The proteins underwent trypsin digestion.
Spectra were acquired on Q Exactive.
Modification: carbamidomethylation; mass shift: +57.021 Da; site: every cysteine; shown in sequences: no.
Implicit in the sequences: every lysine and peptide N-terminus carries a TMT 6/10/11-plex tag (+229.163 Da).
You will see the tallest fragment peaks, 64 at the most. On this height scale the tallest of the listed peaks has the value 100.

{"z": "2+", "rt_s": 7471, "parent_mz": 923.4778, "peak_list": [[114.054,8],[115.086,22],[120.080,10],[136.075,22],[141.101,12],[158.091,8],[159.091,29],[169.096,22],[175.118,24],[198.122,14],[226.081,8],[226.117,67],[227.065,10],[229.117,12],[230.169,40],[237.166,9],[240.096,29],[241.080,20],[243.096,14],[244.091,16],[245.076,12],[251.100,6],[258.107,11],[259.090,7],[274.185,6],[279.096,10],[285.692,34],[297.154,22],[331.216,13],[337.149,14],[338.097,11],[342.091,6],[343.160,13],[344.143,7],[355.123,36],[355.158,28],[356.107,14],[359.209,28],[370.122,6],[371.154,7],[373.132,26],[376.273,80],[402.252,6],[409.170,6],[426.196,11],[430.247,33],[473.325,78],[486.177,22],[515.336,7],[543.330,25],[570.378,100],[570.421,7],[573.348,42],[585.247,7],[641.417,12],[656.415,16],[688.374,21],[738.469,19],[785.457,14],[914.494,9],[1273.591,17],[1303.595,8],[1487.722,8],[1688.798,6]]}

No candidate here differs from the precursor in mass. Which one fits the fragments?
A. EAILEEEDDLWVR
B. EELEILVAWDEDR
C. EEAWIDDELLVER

Option A, EAILEEEDDLWVR. Matched b and y ions: 13 for A, 3 for B and 3 for C.

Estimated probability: 0.99
Fragment matches: 158.091 (y1-NH3) | 159.091 (immonium W) | 175.118 (y1) | 230.169 (cleaved tag) | 274.185 (y2) | 331.216 (a1) | 344.143 (DDL internal) | 359.209 (b1) | 402.252 (a2) | 430.247 (b2) | 515.336 (a3) | 543.330 (b3) | 573.348 (y4) | 656.415 (b4) | 688.374 (y5) | 785.457 (b5) | 914.494 (b6) | 1273.591 (b9) | 1303.595 (y10) | 1487.722 (y12)